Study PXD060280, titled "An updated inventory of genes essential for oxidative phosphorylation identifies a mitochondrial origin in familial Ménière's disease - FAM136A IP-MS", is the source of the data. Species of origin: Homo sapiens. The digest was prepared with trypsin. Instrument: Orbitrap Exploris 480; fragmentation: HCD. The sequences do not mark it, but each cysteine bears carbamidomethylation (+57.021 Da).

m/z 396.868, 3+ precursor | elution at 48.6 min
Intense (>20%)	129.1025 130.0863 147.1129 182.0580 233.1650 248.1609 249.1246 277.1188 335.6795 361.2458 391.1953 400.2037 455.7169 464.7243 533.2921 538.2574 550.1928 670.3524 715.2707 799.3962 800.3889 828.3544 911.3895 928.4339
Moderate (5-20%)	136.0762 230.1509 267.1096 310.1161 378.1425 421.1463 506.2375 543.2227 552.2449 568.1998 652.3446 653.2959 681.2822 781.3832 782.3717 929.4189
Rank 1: IFEEHGDLTK (0.99)
Modified residues: none; Calculated monoisotopic mass: 1187.5823 Da; Bonds covered: 8 of 9; Species: Homo sapiens; Precursor neutral mass: 1187.582 Da
Ions assigned: y_1-H2O at 129.10, y_1-NH3 at 130.09, y_1 at 147.11, y_2-H2O at 230.15, a_2 at 233.17, y_2 at 248.16, internal FE-CO at 249.12, internal EH at 267.11, internal FE at 277.12, internal HGD at 310.12, y_6^2 at 335.68, y_3 at 361.25, prec-NH3^3 at 391.20, y_7^2 at 400.20, y_8-H2O^2 at 455.72, y_8^2 at 464.72, y_5 at 533.29, y_9^2 at 538.26, internal FEEH at 543.22, y_6-H2O at 652.34, y_6 at 670.35, y_7-H2O at 781.38, y_7-NH3 at 782.37, y_7 at 799.40, b_7 at 828.35, y_8 at 928.43